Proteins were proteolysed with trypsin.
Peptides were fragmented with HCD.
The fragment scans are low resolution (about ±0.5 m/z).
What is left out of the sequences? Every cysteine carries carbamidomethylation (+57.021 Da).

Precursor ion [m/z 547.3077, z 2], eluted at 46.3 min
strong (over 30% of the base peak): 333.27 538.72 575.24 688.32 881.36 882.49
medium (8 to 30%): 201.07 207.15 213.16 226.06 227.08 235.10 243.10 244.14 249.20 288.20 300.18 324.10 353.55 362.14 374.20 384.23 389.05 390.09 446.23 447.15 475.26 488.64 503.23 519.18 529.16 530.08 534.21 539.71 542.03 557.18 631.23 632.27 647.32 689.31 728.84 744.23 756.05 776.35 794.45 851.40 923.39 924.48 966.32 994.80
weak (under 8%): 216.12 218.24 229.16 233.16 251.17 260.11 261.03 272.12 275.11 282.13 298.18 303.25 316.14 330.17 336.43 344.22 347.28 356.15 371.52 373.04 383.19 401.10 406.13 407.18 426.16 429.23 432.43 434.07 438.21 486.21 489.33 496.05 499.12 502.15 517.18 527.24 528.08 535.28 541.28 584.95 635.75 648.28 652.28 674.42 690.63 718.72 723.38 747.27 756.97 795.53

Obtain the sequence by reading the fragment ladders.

The precursor has m/z 547.3077 and charge 2+, which gives a neutral mass of 1092.601 Da.

Reading from the C-terminal end, the y series starts at water plus a proton (19.018):
y2 260.11: +241.09 = a gap that may be K/Q + L/I (this step gives no order)
y(n) 374.20: +114.09 = a gap consistent with N, or G + G
y(n) 534.21: +160.01 = C(+57.02)
y(n) 647.32: +113.11 = L/I
y(n) 794.45: +147.13 = F
y(n) 881.36: +86.91 = S
Going from the last y ion to the whole peptide (MH+): 212.25 = a gap that may be D + P, or L/I + V (this step gives no order)

From a start of one proton (1.007), the b ions read from the N-terminal end:
b2 213.16: +212.15 = a gap that may be D + P, or L/I + V (this step gives no order)
b3 300.18: +87.02 = S

Together the steps give {212.15}SFLC{114.09}{241.09}, with each open stretch written as its mass. L = Leu or Ile.

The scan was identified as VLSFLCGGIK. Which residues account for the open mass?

212.15 Da is VL, whose residues add up to 212.152.
114.09 Da is GG, whose residues add up to 114.043.
241.09 Da is IK, whose residues add up to 241.179.
Peptide mass: 1092.600 Da (calculated).

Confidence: 99%
Ions assigned:
260.11,y2
374.20,y4
534.21,y5
647.32,y6
794.45,y7
881.36,y8
213.16,b2
300.18,b3
282.13,b3-H2O
429.23,b4-H2O
272.12,a3
538.72,p-H2O²⁺
535.28,y5+i
648.28,y6+i
795.53,y7+i
882.49,y8+i